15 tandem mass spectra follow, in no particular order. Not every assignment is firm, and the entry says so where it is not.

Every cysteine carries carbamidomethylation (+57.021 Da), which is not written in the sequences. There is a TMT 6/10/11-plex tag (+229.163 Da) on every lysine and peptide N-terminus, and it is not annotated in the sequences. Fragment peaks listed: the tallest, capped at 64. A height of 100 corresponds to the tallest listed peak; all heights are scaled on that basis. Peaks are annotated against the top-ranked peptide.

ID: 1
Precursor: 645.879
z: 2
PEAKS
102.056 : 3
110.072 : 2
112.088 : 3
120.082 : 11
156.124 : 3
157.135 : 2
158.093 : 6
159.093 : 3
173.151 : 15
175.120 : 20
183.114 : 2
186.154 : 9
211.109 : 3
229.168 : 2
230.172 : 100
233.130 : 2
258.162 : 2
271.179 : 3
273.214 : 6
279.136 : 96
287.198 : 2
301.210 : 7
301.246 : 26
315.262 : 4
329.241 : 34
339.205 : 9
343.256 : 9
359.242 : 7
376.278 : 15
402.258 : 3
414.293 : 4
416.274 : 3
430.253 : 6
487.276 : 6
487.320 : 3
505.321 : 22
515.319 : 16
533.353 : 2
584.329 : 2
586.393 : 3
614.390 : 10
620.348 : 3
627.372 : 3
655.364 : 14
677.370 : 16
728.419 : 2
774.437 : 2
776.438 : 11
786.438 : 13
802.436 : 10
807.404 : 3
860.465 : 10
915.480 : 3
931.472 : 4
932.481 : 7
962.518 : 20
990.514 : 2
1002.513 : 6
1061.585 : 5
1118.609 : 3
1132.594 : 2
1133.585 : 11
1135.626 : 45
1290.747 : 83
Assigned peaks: 102.056 [immonium E], 159.093 [immonium W], 230.172 [whole tag], 301.246 [a1], 329.241 [b1], 376.278 [y1], 505.321 [y2], 515.319 [b2], 586.393 [a3], 614.390 [b3], 620.348 [y3], 677.370 [y4], 776.438 [y5], 786.438 [b5], 915.480 [b6], 962.518 [y6], 1290.747 [precursor]
Candidates, best first: {"VWVGDEK": "99%"}
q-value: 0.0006
Specificity: one end was not made by the enzyme

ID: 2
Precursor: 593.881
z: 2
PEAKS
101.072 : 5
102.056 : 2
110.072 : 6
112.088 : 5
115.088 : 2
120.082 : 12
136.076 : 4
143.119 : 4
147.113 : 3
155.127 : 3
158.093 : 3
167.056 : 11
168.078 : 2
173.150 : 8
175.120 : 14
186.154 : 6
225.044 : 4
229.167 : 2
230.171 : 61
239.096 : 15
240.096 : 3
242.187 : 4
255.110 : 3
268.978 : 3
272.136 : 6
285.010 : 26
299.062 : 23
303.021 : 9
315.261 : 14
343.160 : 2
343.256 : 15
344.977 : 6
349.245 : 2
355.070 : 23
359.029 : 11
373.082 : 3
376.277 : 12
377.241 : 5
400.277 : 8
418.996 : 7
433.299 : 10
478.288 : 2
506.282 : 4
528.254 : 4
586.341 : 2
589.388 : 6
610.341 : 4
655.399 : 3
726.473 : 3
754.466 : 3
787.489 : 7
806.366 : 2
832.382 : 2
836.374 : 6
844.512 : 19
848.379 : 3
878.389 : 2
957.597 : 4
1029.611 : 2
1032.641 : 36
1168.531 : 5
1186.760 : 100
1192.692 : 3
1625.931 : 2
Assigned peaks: 230.171 [whole tag], 315.261 [a1], 343.256 [b1], 376.277 [y1], 400.277 [b2], 433.299 [y2], 589.388 [y4], 655.399 [b5], 726.473 [a6], 754.466 [b6], 787.489 [y6], 844.512 [y7], 1186.760 [precursor]
Candidates, best first: {"LGPTGVGK": "80%", "IGPTGVGK": "20%"}
The sequence fits with Ile and with Leu.

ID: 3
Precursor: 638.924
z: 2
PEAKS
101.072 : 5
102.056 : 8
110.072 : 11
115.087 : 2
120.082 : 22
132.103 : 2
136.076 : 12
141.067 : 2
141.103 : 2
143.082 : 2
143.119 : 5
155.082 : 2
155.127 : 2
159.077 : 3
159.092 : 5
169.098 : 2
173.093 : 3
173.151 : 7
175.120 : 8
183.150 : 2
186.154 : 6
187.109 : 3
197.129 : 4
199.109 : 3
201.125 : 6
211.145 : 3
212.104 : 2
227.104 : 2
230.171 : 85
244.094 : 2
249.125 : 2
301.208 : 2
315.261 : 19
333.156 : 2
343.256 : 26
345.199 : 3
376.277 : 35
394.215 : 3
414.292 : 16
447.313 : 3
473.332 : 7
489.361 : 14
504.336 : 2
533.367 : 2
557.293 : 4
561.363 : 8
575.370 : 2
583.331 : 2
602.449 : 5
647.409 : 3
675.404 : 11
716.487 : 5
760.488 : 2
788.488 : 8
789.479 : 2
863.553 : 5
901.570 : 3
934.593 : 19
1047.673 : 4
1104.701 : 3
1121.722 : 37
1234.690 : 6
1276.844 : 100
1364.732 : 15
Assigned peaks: 120.082 [immonium F], 230.171 [whole tag], 315.261 [a1], 333.156 [int AFN], 343.256 [b1], 376.277 [y1], 414.292 [b2], 489.361 [y2], 533.367 [a3], 561.363 [b3], 602.449 [y3], 647.409 [a4], 675.404 [b4], 716.487 [y4], 760.488 [a5], 788.488 [b5], 863.553 [y5], 901.570 [b6], 934.593 [y6], 1276.844 [precursor]
Candidates, best first: {"IAFNLLK": "99%"}
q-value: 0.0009
Specificity: one end was not made by the enzyme

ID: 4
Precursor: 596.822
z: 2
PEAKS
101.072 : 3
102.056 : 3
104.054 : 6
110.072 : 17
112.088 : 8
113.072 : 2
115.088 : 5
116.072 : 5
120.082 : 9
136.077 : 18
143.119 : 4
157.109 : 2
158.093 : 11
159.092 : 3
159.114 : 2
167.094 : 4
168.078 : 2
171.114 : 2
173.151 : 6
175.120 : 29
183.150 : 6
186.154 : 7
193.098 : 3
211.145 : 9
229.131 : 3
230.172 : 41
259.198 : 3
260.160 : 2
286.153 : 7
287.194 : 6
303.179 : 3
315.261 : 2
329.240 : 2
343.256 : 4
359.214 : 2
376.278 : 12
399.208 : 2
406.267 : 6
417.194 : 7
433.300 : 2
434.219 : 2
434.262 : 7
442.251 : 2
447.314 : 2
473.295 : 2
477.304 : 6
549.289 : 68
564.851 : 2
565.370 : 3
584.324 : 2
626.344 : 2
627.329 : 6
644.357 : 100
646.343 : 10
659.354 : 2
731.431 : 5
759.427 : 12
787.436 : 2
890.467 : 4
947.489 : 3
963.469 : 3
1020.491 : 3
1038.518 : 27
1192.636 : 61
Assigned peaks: 104.054 [immonium M], 112.088 [immonium R-NH3], 120.082 [immonium F], 157.109 [y1-H2O], 158.093 [y1-NH3], 175.120 [y1], 183.150 [int PL-CO], 211.145 [int PL], 229.131 [y2-NH3], 230.172 [whole tag], 259.198 [a1], 286.153 [y3-NH3], 287.194 [b1], 303.179 [y3], 399.208 [int PLMG], 406.267 [a2], 417.194 [y4-NH3], 434.219 [y4], 434.262 [b2], 549.289 [b3], 627.329 [y6-NH3], 644.357 [y6], 646.343 [b4], 731.431 [a5], 759.427 [b5], 890.467 [b6], 947.489 [b7], 1192.636 [precursor]
Candidates, best first: {"GFDPLMGAR": "99%"}
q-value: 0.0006

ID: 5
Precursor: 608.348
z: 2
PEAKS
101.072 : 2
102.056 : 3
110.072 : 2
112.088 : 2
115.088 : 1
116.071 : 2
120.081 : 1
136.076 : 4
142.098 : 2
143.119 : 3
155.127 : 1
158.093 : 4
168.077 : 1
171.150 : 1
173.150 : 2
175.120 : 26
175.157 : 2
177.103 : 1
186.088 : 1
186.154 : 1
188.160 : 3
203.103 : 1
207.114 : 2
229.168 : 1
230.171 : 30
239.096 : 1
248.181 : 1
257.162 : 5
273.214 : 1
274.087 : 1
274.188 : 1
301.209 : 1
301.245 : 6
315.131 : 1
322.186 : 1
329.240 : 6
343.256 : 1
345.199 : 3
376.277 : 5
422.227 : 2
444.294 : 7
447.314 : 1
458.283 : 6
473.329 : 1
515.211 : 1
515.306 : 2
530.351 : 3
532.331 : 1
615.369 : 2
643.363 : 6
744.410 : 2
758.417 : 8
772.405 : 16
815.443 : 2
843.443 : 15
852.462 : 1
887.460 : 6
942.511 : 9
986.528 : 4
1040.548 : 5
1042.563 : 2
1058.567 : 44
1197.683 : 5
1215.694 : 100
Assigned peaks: 101.072 [immonium Q], 102.056 [immonium E], 112.088 [immonium R-NH3], 158.093 [y1-NH3], 175.120 [y1], 230.171 [whole tag], 257.162 [y2-NH3], 274.188 [y2], 301.245 [a1], 315.131 [int EGQ], 329.240 [b1], 444.294 [y4], 458.283 [b2], 515.306 [b3], 615.369 [a4], 643.363 [b4], 744.410 [a5], 758.417 [y7], 772.405 [b5], 815.443 [a6], 843.443 [b6], 887.460 [y8], 942.511 [b7], 1215.694 [precursor]
Candidates, best first: {"VEGQEAVVR": "99%"}
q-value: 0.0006
Specificity: one end was not made by the enzyme

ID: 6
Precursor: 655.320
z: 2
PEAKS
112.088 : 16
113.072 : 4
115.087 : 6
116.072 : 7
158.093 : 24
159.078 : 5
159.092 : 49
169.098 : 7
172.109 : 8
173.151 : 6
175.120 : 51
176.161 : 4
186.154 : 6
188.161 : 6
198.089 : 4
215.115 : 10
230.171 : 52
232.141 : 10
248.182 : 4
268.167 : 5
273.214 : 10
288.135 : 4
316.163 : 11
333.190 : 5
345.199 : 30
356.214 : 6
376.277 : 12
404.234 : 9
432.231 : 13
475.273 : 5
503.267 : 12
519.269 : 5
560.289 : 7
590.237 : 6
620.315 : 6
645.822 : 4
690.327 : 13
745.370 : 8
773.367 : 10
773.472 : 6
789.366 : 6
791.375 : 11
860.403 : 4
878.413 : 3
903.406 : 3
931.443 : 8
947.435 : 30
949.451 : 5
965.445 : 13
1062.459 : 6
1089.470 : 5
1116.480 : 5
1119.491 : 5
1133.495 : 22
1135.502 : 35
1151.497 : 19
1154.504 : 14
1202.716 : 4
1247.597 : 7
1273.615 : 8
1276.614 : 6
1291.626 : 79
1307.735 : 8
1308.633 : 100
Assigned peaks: nothing assigned
Candidates, best first: unassigned

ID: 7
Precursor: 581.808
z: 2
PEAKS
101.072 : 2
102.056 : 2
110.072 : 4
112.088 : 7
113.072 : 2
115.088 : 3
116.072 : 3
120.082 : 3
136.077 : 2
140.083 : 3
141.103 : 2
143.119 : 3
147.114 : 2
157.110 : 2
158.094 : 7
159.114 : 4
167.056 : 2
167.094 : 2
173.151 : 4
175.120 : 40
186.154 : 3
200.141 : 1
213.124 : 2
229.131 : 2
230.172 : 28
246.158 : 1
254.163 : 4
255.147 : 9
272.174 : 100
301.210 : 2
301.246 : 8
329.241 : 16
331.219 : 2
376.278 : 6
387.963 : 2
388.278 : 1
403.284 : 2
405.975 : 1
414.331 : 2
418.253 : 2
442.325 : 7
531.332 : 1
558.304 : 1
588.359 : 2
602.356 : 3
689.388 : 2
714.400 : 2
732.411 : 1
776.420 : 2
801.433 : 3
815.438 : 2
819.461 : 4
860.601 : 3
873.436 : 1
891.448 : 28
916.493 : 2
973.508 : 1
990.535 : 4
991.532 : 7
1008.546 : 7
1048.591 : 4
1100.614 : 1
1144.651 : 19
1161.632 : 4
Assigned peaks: 112.088 [immonium R-NH3], 157.110 [y1-H2O], 158.094 [y1-NH3], 175.120 [y1], 230.172 [whole tag], 254.163 [y2-H2O], 255.147 [y2-NH3], 272.174 [y2], 301.246 [a1], 329.241 [b1], 414.331 [a2], 442.325 [b2], 602.356 [b3], 689.388 [b4], 776.420 [b5], 873.436 [b6-H2O], 891.448 [b6]
Candidates, best first: {"VICSSDPR": "99%"}
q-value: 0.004

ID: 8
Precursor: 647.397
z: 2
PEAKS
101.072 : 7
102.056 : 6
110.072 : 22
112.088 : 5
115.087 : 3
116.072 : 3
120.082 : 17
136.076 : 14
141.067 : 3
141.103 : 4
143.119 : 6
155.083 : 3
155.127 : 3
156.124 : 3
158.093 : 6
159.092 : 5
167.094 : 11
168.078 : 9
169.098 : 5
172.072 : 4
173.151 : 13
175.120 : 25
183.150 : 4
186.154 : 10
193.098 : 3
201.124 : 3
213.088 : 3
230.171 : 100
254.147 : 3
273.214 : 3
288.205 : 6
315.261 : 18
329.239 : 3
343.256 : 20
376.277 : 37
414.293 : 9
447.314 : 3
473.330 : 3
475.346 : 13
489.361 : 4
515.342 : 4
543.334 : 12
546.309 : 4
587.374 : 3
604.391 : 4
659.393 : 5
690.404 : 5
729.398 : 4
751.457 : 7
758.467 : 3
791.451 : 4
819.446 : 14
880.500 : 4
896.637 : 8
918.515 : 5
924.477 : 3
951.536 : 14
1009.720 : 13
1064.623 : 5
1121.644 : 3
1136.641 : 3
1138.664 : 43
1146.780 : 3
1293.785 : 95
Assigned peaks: 102.056 [immonium E], 120.082 [immonium F], 230.171 [whole tag], 315.261 [a1], 343.256 [b1], 376.277 [y1], 414.293 [b2], 475.346 [y2], 515.342 [a3], 543.334 [b3], 604.391 [y3], 690.404 [b4], 751.457 [y4], 791.451 [a5], 819.446 [b5], 880.500 [y5], 918.515 [b6], 951.536 [y6], 1293.785 [precursor]
Candidates, best first: {"IAEFEVK": "99%"}
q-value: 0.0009
Specificity: one end was not made by the enzyme

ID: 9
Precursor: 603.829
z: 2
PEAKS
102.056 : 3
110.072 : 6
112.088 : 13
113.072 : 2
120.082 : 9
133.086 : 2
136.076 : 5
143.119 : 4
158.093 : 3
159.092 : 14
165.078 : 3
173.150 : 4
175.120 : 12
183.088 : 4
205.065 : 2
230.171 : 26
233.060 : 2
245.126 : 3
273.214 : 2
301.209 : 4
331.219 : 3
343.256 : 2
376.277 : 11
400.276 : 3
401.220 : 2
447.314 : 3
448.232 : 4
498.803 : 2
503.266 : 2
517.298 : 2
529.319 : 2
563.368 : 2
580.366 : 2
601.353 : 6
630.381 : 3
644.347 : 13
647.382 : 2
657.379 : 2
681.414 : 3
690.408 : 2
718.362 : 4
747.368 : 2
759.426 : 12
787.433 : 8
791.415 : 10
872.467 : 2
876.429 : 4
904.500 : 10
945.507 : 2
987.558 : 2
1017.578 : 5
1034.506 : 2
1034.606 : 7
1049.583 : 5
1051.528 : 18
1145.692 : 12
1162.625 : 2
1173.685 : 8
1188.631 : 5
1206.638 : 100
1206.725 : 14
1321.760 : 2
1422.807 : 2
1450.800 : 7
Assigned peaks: 102.056 [immonium E], 112.088 [immonium R-NH3], 158.093 [y1-NH3], 159.092 [immonium W], 175.120 [y1], 230.171 [whole tag], 245.126 [y2-NH3], 331.219 [b1], 448.232 [y3], 517.298 [b2], 630.381 [b3], 759.426 [b4], 876.429 [y6], 945.507 [b5]
Candidates, best first: {"TWLEWSR": "85%"}
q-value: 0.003
Specificity: one end was not made by the enzyme

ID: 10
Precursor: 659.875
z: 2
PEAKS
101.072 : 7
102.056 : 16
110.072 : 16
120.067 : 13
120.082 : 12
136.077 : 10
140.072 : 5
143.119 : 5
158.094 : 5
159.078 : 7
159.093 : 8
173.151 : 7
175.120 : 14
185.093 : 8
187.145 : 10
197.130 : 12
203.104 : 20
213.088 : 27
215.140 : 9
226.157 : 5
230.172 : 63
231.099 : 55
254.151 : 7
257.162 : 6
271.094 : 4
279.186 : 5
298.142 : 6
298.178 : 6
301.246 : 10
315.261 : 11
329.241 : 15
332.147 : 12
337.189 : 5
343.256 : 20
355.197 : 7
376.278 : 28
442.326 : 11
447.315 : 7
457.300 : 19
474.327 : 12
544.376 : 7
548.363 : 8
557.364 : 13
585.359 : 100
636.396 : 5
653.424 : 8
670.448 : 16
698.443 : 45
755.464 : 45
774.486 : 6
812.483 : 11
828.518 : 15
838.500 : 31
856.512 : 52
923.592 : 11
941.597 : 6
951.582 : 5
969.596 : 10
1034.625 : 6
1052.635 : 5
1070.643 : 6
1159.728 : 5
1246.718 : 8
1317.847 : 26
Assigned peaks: 101.072 [immonium Q], 102.056 [y1-H2O], 120.067 [y1], 159.078 [int GT], 187.145 [int TL-CO], 197.130 [int TL-H2O], 215.140 [int TL], 230.172 [whole tag], 231.099 [y2-H2O], 315.261 [a1], 332.147 [y3-H2O], 343.256 [b1], 457.300 [b2], 557.364 [a3], 585.359 [b3], 670.448 [a4], 698.443 [b4], 755.464 [b5], 828.518 [a6], 838.500 [b6-H2O], 856.512 [b6], 941.597 [a7], 951.582 [b7-H2O], 969.596 [b7], 1052.635 [b8-H2O], 1070.643 [b8]
Candidates, best first: {"INQIGTLTET": "99%"}
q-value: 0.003
Specificity: one end was not made by the enzyme

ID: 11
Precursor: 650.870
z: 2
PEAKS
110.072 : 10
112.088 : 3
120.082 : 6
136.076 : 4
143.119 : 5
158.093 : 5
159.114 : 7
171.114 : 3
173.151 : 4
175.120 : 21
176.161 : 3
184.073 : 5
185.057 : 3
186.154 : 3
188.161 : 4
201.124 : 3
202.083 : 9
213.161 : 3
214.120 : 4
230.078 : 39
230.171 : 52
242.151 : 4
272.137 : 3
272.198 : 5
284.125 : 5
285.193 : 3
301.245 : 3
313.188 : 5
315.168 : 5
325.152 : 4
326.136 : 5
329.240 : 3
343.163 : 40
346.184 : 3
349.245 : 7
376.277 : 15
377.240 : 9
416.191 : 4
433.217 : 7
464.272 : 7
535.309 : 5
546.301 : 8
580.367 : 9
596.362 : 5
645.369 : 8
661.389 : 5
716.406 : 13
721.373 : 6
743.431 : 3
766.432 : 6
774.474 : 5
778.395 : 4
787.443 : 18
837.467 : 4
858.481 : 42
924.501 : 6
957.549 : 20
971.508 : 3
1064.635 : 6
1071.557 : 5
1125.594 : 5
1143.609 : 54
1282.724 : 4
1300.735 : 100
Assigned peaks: 120.082 [immonium F], 230.171 [whole tag], 349.245 [a1], 376.277 [y1], 377.240 [b1], 464.272 [b2], 535.309 [b3], 580.367 [y3], 721.373 [b5], 766.432 [y5], 778.395 [b6], 837.467 [y6], 924.501 [y7], 1300.735 [precursor]
Candidates, best first: {"FSAGQ[Deamidated]GFK": "85%"}
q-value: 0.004

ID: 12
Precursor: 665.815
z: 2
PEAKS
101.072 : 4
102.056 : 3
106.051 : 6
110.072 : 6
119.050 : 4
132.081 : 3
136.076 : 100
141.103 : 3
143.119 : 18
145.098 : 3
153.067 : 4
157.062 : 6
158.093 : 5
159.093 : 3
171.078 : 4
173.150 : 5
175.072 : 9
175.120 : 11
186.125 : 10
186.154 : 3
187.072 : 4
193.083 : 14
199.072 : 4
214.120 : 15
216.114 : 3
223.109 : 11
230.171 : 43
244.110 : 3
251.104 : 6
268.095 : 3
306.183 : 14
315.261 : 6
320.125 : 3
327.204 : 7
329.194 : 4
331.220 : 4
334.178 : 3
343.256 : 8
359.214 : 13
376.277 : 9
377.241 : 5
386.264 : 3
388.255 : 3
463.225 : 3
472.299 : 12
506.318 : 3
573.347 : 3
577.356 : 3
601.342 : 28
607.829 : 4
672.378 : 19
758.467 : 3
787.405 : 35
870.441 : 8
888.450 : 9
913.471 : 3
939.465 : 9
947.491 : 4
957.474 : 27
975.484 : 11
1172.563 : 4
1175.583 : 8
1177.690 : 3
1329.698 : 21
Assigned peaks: 102.056 [immonium E], 106.051 [y1], 136.076 [immonium Y], 175.072 [y2-H2O], 187.072 [int AD], 193.083 [y2], 223.109 [int SY-CO], 230.171 [whole tag], 251.104 [int SY], 331.220 [a1], 359.214 [b1], 472.299 [b2], 573.347 [a3], 601.342 [b3], 672.378 [b4], 787.405 [b5], 870.441 [b6-H2O], 888.450 [b6], 947.491 [a7], 957.474 [b7-H2O], 975.484 [b7]
Candidates, best first: {"ELEADTSYSS": "99%"}
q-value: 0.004
Specificity: one end was not made by the enzyme

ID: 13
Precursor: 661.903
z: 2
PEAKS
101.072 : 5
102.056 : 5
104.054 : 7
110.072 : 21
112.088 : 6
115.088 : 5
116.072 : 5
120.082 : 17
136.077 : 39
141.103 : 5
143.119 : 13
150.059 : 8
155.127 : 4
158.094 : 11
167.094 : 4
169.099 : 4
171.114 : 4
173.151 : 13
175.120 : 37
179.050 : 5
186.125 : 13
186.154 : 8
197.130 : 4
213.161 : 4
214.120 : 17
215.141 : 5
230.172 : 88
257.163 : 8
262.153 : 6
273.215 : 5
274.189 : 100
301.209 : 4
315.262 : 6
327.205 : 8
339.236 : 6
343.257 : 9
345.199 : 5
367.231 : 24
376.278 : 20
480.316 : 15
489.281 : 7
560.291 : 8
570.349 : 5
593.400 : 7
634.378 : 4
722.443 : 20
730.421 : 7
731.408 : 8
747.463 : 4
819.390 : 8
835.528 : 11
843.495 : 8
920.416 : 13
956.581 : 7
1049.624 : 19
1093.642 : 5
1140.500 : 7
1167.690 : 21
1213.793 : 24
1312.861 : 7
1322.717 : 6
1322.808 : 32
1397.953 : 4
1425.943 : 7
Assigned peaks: 102.056 [immonium E], 110.072 [immonium H], 112.088 [immonium R-NH3], 158.094 [y1-NH3], 175.120 [y1], 230.172 [whole tag], 257.163 [y2-NH3], 274.189 [y2], 339.236 [a1], 367.231 [b1], 480.316 [b2], 593.400 [b3], 722.443 [b4], 835.528 [b5], 843.495 [y7], 956.581 [y8], 1049.624 [b7], 1322.808 [precursor]
Candidates, best first: {"HIIELVDVR": "99%"}
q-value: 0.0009
Specificity: one end was not made by the enzyme

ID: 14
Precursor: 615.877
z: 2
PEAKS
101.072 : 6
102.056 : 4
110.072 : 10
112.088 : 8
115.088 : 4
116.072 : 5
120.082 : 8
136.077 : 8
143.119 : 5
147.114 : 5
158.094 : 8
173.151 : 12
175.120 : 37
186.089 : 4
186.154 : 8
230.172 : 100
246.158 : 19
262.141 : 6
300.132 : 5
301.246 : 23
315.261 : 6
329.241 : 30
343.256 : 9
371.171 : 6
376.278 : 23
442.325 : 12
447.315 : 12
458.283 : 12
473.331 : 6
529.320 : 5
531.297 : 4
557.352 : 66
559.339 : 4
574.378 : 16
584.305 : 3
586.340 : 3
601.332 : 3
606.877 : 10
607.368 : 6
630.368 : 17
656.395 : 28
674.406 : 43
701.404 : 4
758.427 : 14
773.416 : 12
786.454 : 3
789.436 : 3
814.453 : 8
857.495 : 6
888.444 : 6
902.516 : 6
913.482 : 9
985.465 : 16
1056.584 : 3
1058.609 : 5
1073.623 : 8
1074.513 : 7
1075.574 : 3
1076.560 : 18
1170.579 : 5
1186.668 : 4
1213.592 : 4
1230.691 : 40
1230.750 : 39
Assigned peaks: 230.172 [whole tag], 301.246 [a1], 329.241 [b1], 376.278 [y1], 442.325 [b2], 447.315 [y2], 557.352 [b3], 606.877 [precursor-H2O^2], 607.368 [precursor-NH3^2], 656.395 [y4-H2O], 674.406 [y4], 789.436 [y5], 902.516 [y6], 1230.750 [precursor]
Candidates, best first: {"VLDP[Oxidation]NAK": "65%"}

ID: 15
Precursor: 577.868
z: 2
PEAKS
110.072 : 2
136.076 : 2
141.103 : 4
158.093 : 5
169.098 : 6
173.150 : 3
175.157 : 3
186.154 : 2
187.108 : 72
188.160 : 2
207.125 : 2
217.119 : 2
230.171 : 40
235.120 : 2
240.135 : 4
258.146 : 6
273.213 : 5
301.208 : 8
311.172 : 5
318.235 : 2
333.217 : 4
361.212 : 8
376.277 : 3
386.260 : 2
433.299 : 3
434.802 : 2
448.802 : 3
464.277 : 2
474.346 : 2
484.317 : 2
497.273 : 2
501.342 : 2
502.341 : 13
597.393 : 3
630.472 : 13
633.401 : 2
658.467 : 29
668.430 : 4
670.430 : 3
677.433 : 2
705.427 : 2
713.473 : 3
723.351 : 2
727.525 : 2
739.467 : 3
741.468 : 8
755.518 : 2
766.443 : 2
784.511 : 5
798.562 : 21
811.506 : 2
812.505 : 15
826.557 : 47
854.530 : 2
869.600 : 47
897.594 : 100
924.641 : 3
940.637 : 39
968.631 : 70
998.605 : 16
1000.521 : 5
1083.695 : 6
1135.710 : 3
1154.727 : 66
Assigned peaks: 169.098 [y2-H2O], 187.108 [y2], 230.171 [whole tag], 240.135 [y3-H2O], 258.146 [y3], 311.172 [y4-H2O], 497.273 [y6], 630.472 [a2], 658.467 [b2], 798.562 [a4], 826.557 [b4], 869.600 [a5], 897.594 [b5], 940.637 [a6], 968.631 [b6], 1154.727 [precursor]
Candidates, best first: {"KAAPAAAP": "55%", "KAPAAAAP": "15%", "AKAPAAAP": "15%"}
Two adjacent residues could be the other way round.

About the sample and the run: Species of origin: Cupriavidus necator H16. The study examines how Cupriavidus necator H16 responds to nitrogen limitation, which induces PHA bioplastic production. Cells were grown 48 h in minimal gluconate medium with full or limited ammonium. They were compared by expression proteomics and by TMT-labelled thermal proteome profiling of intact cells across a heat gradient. Peptides were generated by digestion with trypsin. Note that the instrument was Q Exactive. Multiply charged fragments may be listed at their singly charged m/z, since the data were charge-deconvoluted.